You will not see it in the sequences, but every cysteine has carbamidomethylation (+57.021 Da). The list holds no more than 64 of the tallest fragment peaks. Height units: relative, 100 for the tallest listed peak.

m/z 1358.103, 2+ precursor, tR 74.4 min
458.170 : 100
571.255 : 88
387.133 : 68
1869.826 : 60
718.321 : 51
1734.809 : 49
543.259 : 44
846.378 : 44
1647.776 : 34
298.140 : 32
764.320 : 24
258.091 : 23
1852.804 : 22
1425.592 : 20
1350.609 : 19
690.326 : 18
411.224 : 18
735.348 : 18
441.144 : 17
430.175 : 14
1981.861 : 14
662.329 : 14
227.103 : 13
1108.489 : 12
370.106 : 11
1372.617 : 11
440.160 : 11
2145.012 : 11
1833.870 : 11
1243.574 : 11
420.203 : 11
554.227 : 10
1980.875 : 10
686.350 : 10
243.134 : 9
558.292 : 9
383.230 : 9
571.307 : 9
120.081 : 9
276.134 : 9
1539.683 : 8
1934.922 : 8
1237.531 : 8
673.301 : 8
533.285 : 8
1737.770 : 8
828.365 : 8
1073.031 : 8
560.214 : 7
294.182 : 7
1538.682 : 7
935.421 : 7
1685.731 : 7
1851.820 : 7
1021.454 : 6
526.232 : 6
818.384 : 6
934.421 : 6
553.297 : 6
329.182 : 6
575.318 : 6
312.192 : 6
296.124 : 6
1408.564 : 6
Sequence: CPEAM[Oxidation]LQPSFLGMESSGLHETTYN
Match probability: 0.55
Runners-up: CPEALM[Oxidation]QPSFLGMESSGLHETTYN, 0.35
The peaks leave doubt about the order of one residue pair.
Fragment ions (top candidate): 120.081 = Imm-F | 258.091 = b2+ | 296.124 = y2+ | 298.140 = int(PEA) | 387.133 = b3+ | 430.175 = a4+ | 440.160 = b4-H2O+ | 458.170 = b4+ | 764.320 = y6+ | 934.421 = y8+ | 935.421 = y17++ | 1021.454 = y9+ | 1108.489 = y10+ | 1237.531 = y11+ | 1408.564 = y13-NH3+ | 1425.592 = y13+ | 1538.682 = y14+ | 1539.683 = y14+ iso1 | 1685.731 = y15+ | 1851.820 = y17-H2O+ | 1852.804 = y17-NH3+ | 1869.826 = y17+ | 1980.875 = y18-NH3+

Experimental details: Digested with trypsin. The measurements were made on Q Exactive HF.